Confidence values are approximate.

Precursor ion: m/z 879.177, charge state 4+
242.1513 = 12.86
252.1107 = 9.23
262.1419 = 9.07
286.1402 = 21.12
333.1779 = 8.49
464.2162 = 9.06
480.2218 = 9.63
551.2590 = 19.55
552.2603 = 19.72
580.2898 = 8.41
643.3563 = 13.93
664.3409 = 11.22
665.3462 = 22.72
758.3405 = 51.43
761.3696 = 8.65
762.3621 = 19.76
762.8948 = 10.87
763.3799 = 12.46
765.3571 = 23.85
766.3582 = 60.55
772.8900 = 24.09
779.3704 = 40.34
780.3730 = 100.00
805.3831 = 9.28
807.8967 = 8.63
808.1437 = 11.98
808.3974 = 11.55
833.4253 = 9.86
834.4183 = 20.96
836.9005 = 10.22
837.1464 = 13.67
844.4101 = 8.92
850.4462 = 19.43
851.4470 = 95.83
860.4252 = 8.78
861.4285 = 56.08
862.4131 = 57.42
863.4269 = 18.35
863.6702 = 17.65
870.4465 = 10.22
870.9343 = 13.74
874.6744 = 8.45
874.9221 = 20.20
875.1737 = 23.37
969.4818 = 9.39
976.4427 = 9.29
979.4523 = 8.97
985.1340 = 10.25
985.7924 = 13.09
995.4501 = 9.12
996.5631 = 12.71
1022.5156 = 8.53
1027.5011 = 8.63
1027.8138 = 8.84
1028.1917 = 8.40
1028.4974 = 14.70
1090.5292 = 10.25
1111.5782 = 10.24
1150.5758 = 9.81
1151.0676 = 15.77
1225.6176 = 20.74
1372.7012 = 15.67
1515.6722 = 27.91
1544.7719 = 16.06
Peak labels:
262.1419: y2
333.1779: y3
480.2218: y4
969.4818: y8
995.4501: y16++
985.1340: y25+++
1027.8138: y26+++
807.8967: y27++++
286.1402: b3
805.3831: b7
976.4427: b9
762.8948: b14++
1022.5156: b18++
874.6744: precursor-H2O++++
874.9221: precursor-NH3++++
808.1437: y27++++ isotope
808.3974: y27++++ 2nd isotope
875.1737: precursor-NH3++++ isotope
First choice: GIDFKEDGNILGHKLEYNYNSHNVYIM(+15.99)ADK
Certainty: 90%
Share of listed intensity explained: 17%
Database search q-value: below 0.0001
Organism: Aequorea victoria
Observed mass: 3512.679 Da

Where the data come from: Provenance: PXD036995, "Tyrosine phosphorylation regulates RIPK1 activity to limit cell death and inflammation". Sample from Homo sapiens. Recorded for this sample: strain: HEK293T; material: cells; genotype: overexpression of Flag-tagged human RIPK1; treatment: anti-Flag pull-down of Flag-RIPK1; extract: anti-Flag immunoprecipitate, in-gel tryptic digest. The proteins underwent trypsin digestion. MS2 spectra: HCD, acquired on Orbitrap Fusion.